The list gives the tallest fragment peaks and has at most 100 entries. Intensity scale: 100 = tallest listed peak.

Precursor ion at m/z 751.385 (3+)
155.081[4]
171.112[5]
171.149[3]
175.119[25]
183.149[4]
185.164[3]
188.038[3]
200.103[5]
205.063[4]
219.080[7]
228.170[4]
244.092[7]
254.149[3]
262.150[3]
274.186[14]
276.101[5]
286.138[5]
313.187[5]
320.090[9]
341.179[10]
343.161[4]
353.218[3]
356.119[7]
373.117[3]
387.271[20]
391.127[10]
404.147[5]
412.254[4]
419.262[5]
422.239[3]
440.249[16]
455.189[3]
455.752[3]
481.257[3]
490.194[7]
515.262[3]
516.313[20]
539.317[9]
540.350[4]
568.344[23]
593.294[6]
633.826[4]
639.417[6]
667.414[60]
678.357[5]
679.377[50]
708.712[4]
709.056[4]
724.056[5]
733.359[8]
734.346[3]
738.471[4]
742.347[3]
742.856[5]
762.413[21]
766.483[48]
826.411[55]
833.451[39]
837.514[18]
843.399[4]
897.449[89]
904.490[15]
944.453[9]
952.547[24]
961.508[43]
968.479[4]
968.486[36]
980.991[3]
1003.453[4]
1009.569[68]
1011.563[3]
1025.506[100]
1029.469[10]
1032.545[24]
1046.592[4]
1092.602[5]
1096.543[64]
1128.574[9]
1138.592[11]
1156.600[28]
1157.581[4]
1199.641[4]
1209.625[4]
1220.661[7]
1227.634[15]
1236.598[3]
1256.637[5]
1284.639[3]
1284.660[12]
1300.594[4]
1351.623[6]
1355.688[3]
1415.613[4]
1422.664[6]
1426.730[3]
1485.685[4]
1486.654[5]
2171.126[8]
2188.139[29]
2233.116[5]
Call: KVSGPVVVADGM(+15.99)AGAAM(+15.99)YELVR
Estimated probability: 99%
Runners-up: none in contention
Theoretical neutral mass: 2251.1341 Da | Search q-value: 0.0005 | Protein: V-type proton ATPase catalytic subunit A (VHA-A, O23654) | Organism: Arabidopsis thaliana | Stretches of unproven order: K1-V2, S3-V6
Marked peaks: 1025.51 (y9); 897.45 (y7); 1009.57 (b11); 1096.54 (y10); 667.41 (b7); 826.41 (y6); 679.38 (y5); 766.48 (b8); 961.51 (y9-CH4SO); 833.45 (y7-CH4SO); 968.49 (y8); 1156.60 (b12); 175.12 (y1); 1032.55 (y10-CH4SO); 952.55 (b10); 568.34 (b6); 762.41 (y6-CH4SO); 387.27 (y3); 516.31 (y4); 837.51 (b9); 904.49 (y8-CH4SO); 1227.63 (b13); 274.19 (y2); 1284.66 (b14); 1138.59 (b12-H2O); 391.13 (ADGM(+15.99) internal); 341.18 (VSGP internal); 320.09 (DGM(+15.99) internal); 244.09 (ADG internal); 1220.66 (b14-CH4SO); 219.08 (M(+15.99)A internal); 1351.62 (y13-CH4SO); 639.42 (a7); 1422.66 (y14-CH4SO); 200.10 (AGA internal); 419.26 (b9++); 286.14 (VAD internal); 276.10 (GM(+15.99)A internal); 171.11 (VA internal); 678.36 (b15++); 1486.65 (y14); 1092.60 (b12-CH4SO); 1300.59 (y12); 205.06 (GM(+15.99) internal); 633.83 (b14-H2O++); 540.35 (a6); 1209.63 (b13-H2O); 155.08 (GP internal); 1415.61 (y13); 1199.64 (a13); 343.16 (VADG internal); 228.17 (b2); 353.22 (GPVV internal); 1426.73 (b16); 1236.60 (y12-CH4SO); 254.15 (GPV internal); 1355.69 (b15)

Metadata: The sample was obtained from Arabidopsis thaliana. Experimental condition: strain: Col-0; material: root; treatment: biotin 150 µM, 1 h; extract: streptavidin pull-down of biotinylated proteins. Digested with trypsin. The peptides were measured on Q Exactive HF. Where isotope peaks gave a fragment's charge, it was converted to its singly charged m/z.